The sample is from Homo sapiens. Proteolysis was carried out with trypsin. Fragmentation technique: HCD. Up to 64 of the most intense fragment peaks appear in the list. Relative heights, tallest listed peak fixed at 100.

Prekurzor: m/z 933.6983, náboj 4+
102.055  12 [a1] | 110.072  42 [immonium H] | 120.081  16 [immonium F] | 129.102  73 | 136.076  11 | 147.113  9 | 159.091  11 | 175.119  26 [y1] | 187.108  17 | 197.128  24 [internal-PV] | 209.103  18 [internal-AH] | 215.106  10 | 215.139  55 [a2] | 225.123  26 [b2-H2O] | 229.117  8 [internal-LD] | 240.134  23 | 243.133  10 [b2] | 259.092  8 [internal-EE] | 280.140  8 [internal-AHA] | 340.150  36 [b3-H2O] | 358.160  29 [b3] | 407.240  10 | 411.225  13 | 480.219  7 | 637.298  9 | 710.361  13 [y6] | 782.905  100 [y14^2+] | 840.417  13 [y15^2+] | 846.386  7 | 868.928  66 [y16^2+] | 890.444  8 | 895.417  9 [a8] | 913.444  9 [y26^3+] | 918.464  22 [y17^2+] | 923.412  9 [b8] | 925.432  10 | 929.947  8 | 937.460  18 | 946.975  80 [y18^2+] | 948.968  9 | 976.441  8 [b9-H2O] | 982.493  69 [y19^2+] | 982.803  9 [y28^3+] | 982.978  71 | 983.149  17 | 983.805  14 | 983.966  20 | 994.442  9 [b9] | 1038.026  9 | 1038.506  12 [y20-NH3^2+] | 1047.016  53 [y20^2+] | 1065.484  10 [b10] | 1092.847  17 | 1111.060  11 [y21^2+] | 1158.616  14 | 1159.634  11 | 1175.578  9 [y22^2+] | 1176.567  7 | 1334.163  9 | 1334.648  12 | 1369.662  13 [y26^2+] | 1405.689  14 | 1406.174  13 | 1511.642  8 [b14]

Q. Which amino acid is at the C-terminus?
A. Arginine, written R.

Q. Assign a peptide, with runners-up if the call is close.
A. ELDVEEAHAASTEEKEAGVGN[Deamidated]GTC[Carbamidomethyl]APVRLPFSGFR
Assignment confidence: 0.99

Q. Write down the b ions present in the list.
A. b2, b3, b8, b9, b10 and b14.

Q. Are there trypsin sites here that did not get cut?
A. After K15 and R28; 2 in total.